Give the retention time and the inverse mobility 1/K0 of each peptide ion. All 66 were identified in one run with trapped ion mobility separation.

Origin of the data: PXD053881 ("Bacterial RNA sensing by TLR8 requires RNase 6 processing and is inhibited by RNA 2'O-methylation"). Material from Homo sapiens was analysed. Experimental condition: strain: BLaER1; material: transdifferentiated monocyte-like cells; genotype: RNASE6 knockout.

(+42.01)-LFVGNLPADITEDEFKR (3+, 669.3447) RT 85.8 min; 1/K0 = 0.918
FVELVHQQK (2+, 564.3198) RT 18.2 min; 1/K0 = 0.921
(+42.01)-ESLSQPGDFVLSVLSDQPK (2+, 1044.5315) RT 92.4 min; 1/K0 = 1.190
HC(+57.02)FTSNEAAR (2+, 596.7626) RT 6.5 min; 1/K0 = 0.908
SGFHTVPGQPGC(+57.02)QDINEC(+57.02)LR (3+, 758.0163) RT 43.3 min; 1/K0 = 0.883
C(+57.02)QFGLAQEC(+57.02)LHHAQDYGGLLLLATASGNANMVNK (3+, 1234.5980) RT 84.3 min; 1/K0 = 1.195
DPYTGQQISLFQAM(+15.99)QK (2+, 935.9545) RT 64.0 min; 1/K0 = 1.106
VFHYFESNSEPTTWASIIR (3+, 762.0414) RT 76.9 min; 1/K0 = 0.912
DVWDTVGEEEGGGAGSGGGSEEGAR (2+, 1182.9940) RT 52.4 min; 1/K0 = 1.201
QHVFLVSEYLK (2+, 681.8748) RT 60.5 min; 1/K0 = 1.002
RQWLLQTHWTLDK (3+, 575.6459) RT 59.5 min; 1/K0 = 0.826
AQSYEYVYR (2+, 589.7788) RT 26.9 min; 1/K0 = 0.883
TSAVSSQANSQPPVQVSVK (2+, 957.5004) RT 33.3 min; 1/K0 = 1.113
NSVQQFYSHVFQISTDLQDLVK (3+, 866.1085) RT 91.7 min; 1/K0 = 0.972
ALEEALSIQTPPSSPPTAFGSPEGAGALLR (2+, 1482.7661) RT 83.9 min; 1/K0 = 1.425
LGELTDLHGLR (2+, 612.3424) RT 46.2 min; 1/K0 = 0.942
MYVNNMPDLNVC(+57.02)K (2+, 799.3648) RT 58.6 min; 1/K0 = 1.031
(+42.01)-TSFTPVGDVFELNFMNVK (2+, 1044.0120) RT 93.8 min; 1/K0 = 1.183
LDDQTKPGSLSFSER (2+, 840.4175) RT 32.6 min; 1/K0 = 1.071
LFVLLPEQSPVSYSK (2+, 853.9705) RT 77.9 min; 1/K0 = 1.099
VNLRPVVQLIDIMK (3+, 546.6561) RT 84.4 min; 1/K0 = 0.797
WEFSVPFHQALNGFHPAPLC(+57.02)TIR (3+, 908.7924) RT 83.8 min; 1/K0 = 1.046
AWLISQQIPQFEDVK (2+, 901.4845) RT 81.8 min; 1/K0 = 1.106
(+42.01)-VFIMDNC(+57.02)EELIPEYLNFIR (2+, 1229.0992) RT 95.3 min; 1/K0 = 1.300
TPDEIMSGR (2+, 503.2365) RT 18.5 min; 1/K0 = 0.789
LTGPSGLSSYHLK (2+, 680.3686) RT 38.2 min; 1/K0 = 1.012
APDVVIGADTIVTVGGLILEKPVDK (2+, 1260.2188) RT 89.4 min; 1/K0 = 1.505
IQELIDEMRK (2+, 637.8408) RT 45.4 min; 1/K0 = 0.924
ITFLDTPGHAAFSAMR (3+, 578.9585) RT 67.0 min; 1/K0 = 0.815
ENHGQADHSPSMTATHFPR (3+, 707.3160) RT 15.9 min; 1/K0 = 0.917
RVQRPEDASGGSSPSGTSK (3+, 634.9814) RT 4.3 min; 1/K0 = 0.862
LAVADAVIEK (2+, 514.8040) RT 40.7 min; 1/K0 = 0.881
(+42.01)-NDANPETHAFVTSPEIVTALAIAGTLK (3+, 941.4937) RT 92.4 min; 1/K0 = 1.190
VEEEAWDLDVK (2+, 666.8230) RT 54.2 min; 1/K0 = 0.946
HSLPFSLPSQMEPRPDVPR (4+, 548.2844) RT 64.7 min; 1/K0 = 0.879
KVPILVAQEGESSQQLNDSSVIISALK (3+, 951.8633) RT 77.8 min; 1/K0 = 1.020
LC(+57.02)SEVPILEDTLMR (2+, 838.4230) RT 81.2 min; 1/K0 = 1.066
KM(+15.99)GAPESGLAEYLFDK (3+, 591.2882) RT 65.5 min; 1/K0 = 0.809
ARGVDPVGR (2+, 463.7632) RT 46.5 min; 1/K0 = 0.828
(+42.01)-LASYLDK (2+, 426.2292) RT 44.2 min; 1/K0 = 0.787
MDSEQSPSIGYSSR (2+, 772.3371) RT 25.1 min; 1/K0 = 1.008
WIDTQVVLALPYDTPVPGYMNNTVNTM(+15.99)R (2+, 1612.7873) RT 88.9 min; 1/K0 = 1.478
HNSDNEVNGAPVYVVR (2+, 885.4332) RT 29.1 min; 1/K0 = 1.055
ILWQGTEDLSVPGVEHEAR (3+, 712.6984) RT 68.9 min; 1/K0 = 0.932
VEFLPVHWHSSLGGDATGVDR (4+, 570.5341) RT 66.2 min; 1/K0 = 0.808
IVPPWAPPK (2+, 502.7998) RT 50.6 min; 1/K0 = 0.809
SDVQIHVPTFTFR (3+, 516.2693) RT 70.2 min; 1/K0 = 0.797
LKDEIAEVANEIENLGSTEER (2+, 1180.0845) RT 84.0 min; 1/K0 = 1.245
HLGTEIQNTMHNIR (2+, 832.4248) RT 33.1 min; 1/K0 = 1.122
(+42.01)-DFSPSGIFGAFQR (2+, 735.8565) RT 90.1 min; 1/K0 = 0.985
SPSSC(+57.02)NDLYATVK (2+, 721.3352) RT 28.4 min; 1/K0 = 0.986
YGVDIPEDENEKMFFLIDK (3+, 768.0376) RT 81.2 min; 1/K0 = 0.892
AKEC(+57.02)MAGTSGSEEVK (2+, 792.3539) RT 7.4 min; 1/K0 = 1.004
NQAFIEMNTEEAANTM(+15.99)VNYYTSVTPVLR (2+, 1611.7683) RT 88.1 min; 1/K0 = 1.481
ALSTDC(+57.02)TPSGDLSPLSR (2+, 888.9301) RT 50.1 min; 1/K0 = 1.084
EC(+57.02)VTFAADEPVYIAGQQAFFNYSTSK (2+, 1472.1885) RT 85.5 min; 1/K0 = 1.433
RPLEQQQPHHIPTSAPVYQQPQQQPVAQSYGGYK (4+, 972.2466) RT 40.3 min; 1/K0 = 0.891
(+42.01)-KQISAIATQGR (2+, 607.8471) RT 33.5 min; 1/K0 = 0.951
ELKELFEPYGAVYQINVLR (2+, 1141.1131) RT 84.1 min; 1/K0 = 1.274
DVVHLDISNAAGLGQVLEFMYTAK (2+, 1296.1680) RT 95.2 min; 1/K0 = 1.333
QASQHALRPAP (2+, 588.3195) RT 7.3 min; 1/K0 = 0.900
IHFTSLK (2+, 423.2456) RT 15.7 min; 1/K0 = 0.773
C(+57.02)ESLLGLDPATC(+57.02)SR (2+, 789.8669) RT 59.7 min; 1/K0 = 1.015
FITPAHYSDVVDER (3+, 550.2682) RT 45.8 min; 1/K0 = 0.815
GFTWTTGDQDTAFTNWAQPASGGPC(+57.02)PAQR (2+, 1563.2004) RT 80.0 min; 1/K0 = 1.407
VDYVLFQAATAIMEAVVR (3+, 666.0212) RT 95.4 min; 1/K0 = 0.940